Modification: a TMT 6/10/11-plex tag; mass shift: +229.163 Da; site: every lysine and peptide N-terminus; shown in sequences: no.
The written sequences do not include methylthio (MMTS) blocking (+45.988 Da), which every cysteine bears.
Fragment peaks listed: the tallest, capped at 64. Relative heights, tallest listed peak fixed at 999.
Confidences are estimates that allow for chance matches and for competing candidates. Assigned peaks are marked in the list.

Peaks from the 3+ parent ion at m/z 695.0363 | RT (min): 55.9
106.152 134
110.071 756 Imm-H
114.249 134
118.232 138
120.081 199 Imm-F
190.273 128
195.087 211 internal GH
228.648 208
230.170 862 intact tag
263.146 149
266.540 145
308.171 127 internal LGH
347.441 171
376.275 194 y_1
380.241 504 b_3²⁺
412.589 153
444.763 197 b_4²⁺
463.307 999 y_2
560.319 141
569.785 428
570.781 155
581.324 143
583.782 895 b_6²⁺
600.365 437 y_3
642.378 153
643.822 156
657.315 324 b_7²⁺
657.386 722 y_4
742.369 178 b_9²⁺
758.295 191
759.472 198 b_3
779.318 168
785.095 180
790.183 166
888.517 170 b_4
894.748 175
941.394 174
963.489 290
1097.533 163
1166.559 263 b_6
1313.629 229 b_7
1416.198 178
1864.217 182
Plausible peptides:
- KGDECEFLGHSK (confident)
Modified residues: only the fixed ones
Molecular formula: C82[13C]12H150N19[15N]3O26S2
Theoretical neutral mass: 2082.0847 Da
Precursor mass error: +1.2 ppm
Backbone bonds with an ion: 8 of 11
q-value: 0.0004
Protein match: Elongation factor Tu, mitochondrial (TUFM, A0A5F9CQB4)
Residues: 287-298
Organism: Oryctolagus cuniculus

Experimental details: The origin of the sample is Oryctolagus cuniculus. Sample conditions: strain: New Zealand White; material: left ventricular myocardium; tmt channels: daunorubicin-treated and saline control, 3 animals each. Proteins were cut into peptides with trypsin. MS/MS on Q Exactive, fragmentation by HCD.